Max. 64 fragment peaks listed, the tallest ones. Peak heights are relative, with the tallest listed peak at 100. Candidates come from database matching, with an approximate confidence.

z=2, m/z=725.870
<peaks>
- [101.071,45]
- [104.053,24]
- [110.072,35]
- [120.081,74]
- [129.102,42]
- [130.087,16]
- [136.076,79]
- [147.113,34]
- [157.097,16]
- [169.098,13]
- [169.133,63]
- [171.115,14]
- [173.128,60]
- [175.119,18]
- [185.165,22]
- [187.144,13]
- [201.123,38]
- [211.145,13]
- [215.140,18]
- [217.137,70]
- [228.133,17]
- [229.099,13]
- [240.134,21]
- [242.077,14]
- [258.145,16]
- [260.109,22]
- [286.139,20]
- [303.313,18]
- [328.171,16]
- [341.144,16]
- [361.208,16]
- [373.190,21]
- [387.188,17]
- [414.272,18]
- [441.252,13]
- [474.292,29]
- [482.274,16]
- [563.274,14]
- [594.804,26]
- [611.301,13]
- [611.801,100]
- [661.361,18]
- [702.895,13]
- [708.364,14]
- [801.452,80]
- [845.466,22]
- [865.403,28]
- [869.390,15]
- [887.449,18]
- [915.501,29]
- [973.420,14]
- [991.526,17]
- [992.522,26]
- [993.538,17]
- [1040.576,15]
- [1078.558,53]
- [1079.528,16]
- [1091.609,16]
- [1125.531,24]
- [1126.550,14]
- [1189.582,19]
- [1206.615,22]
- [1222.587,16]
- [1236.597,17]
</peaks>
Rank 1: IMQYNPMVIVDK, 90%
PTMs: none | Formula: C65H107N15O18S2 | Theoretical neutral mass: 1449.7360 Da | Matched intensity: 38% | Backbone bonds with an ion: 7 of 11 | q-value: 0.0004 | Precursor neutral mass: 1449.725 Da
Assigned peaks: [(101.07, "imm(Q)"), (104.05, "imm(M)"), (129.10, "y1-H2O+"), (130.09, "y1-NH3+"), (136.08, "imm(Y)"), (147.11, "y1+"), (217.14, "a2+"), (328.17, "int(PMV)"), (361.21, "y3+"), (373.19, "b3+"), (441.25, "int(PMVI)"), (474.29, "y4+"), (594.80, "y10-H2O++"), (801.45, "y7+"), (915.50, "y8+"), (1078.56, "y9+"), (1189.58, "y10-NH3+"), (1206.62, "y10+")]

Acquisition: Cleavage enzyme: trypsin. Tandem mass spectra were obtained by HCD.